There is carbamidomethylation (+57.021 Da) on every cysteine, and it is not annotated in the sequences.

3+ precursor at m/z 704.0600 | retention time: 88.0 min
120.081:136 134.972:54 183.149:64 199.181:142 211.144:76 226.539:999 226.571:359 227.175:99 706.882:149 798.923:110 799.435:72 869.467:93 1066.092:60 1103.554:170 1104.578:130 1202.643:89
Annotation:
- 869.467: y8
- 1103.554: y10
- 1202.643: y11
- 706.882: y13++
- 798.923: y15++
- 227.175: b2
- 199.181: a2
- 120.081: imm F
Candidate peptides:
1. LLSSLPSPLVSFASHQLTGR	very likely, 90%
Modifications: none
Chemical formula: C95H156N26O28
Precursor error: -0.0 ppm
Matched intensity: 35%
Cleavages seen: 6 of 19
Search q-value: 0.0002
Protein: BPL/LPL catalytic domain-containing protein (FOMPIDRAFT_1122273, S8EB72)
Protein positions: 404-423
Measured neutral mass: 2109.158 Da
Order taken from the database: S3-L5, P6-S7, P8-L9, S11-F12, A13-R20

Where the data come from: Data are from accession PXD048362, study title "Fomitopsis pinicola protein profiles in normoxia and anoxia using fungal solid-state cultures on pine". The sample was obtained from Fomitopsis pinicola. Proteolytic enzyme: trypsin. The mass spectrometer was Orbitrap Exploris 480.